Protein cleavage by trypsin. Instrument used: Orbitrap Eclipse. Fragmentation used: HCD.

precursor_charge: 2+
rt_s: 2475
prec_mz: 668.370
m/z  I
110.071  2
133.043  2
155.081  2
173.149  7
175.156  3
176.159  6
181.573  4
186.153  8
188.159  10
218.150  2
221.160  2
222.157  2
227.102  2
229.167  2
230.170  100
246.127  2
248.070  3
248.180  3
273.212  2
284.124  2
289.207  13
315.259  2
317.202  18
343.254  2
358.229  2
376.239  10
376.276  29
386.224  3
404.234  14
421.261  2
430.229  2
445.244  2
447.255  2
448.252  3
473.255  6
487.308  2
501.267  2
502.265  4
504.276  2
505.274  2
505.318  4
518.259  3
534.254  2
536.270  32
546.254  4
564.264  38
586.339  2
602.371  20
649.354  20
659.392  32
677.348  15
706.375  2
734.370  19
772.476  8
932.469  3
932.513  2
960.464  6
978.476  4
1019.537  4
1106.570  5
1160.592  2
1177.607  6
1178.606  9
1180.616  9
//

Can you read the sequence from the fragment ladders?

The precursor at m/z 668.370, charge 2+, has a neutral mass of 1334.725 Da.

y series, read from the C-terminus, beginning at water plus a proton (19.018):
y1 376.276: +357.258 = K(+229.16)
y2 505.318: +129.042 = E
y3 602.371: +97.053 = P
y4 659.392: +57.021 = G
y5 772.476: +113.084 = L/I
y6 932.513: +160.037 = C(+57.02)
y7 1019.537: +87.024 = S
Mass difference, last y ion to MH+: 316.20 = S with the terminal +229.16

From the N-terminus, the b series, with one proton (1.007) as its origin:
b1 317.202: +316.195 = S with the terminal +229.16
b2 404.234: +87.032 = S
b3 564.264: +160.030 = C(+57.02)
b4 677.348: +113.084 = L/I
b5 734.370: +57.022 = G
b7 960.464: +226.094 = a gap that may be E + P (this step gives no order)
Gap between the last b ion and the whole peptide (MH+, less water): 357.26 = K(+229.16)

The match is the peptide (tmt)-SSC(cam)LGPEK(tmt). Its calculated mass is 1334.727 Da. The steps do not tell L from I, so the letters chosen there are not shown by the ladders.

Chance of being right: 99%
Labelled peaks: imm C(cam) 133.043; GP internal 155.081; PE internal 227.102; intact tag 230.170; SC(cam) internal 248.070; GPE internal 284.124; a(1) 289.207; b(1) 317.202; a(2) 376.239; y(1) 376.276; b(2)-H2O 386.224; b(2) 404.234; y(2)-H2O 487.308; y(7)-H2O++ 501.267; y(2) 505.318; a(3) 536.270; b(3)-H2O 546.254; b(3) 564.264; y(3) 602.371; a(4) 649.354; y(4) 659.392; b(4) 677.348; a(5) 706.375; b(5) 734.370; y(5) 772.476; a(7) 932.469; y(6) 932.513; b(7) 960.464; y(7) 1019.537